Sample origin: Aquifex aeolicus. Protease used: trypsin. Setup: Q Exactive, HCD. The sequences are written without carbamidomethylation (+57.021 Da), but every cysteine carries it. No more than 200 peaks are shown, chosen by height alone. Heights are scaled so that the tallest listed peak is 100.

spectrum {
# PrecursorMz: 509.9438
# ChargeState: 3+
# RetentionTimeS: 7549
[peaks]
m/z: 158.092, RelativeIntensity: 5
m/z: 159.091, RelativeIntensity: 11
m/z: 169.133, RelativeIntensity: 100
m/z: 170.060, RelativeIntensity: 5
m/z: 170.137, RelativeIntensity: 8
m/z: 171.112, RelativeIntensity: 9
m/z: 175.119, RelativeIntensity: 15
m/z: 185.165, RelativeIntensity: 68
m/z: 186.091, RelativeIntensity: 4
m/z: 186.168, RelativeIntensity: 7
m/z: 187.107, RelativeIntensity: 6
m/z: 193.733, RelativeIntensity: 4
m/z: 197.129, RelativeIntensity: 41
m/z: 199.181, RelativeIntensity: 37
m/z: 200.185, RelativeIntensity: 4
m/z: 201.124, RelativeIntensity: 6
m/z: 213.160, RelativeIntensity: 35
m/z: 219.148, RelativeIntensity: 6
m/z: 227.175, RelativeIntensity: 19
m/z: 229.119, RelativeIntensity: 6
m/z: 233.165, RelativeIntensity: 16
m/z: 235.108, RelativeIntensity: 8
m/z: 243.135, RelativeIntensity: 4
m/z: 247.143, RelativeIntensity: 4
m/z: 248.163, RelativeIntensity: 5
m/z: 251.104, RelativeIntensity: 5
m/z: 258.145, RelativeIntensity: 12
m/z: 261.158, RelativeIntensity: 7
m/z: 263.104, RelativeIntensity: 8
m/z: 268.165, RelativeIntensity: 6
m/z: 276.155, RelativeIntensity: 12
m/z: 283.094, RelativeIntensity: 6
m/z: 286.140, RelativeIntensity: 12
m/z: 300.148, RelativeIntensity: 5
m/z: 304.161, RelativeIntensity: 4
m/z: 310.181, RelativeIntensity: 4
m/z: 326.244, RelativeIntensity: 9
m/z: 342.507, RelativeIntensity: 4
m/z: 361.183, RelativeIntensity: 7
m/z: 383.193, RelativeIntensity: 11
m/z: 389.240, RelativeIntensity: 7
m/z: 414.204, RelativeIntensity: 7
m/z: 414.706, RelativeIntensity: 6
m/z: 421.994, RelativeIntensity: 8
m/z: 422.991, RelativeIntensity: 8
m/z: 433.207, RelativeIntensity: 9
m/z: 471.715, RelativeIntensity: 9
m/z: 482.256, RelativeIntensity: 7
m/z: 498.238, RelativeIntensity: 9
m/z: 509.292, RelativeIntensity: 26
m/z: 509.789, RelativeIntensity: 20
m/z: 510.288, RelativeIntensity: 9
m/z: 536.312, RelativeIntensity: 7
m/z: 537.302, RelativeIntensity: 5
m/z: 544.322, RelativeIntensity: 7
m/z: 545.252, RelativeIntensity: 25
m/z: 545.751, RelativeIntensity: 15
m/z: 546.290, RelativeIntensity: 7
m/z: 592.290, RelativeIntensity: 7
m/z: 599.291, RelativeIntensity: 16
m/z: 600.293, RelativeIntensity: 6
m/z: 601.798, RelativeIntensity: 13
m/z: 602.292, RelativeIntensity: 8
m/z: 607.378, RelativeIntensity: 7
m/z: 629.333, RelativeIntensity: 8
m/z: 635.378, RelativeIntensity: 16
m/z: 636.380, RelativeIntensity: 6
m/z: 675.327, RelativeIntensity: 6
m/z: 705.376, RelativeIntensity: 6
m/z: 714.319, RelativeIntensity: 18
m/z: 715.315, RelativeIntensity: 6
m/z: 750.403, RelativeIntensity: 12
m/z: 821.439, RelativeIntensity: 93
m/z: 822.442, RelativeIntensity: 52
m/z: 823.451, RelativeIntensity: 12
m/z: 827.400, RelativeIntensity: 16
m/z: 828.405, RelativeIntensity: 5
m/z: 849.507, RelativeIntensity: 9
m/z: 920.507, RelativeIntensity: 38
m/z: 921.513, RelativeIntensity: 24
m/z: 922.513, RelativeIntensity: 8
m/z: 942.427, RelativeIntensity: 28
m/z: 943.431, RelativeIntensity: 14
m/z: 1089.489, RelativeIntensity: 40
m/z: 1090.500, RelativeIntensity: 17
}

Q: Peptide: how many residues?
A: Residues: 13.

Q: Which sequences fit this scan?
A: VILLFDLDTHGER
Reliability: near certain

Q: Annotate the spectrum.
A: 158.092 y1-NH3 | 175.119 y1 | 185.165 a2 | 186.168 a2 iso1 | 213.160 b2 | 300.148 y5++ | 304.161 y2 | 326.244 b3 | 361.183 y3 | 414.204 y7++ | 414.706 y7++ iso1 | 471.715 y8++ | 498.238 y4 | 545.252 y9++ | 545.751 y9++ iso1 | 599.291 y5 | 600.293 y5 iso1 | 601.798 y10++ | 714.319 y6 | 827.400 y7 | 828.405 y7 iso1 | 942.427 y8 | 943.431 y8 iso1 | 1089.489 y9 | 1090.500 y9 iso1

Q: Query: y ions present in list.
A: y1, y2, y3, y4, y5, y6, y7, y8, y9 and y10.

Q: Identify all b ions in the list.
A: b2 and b3.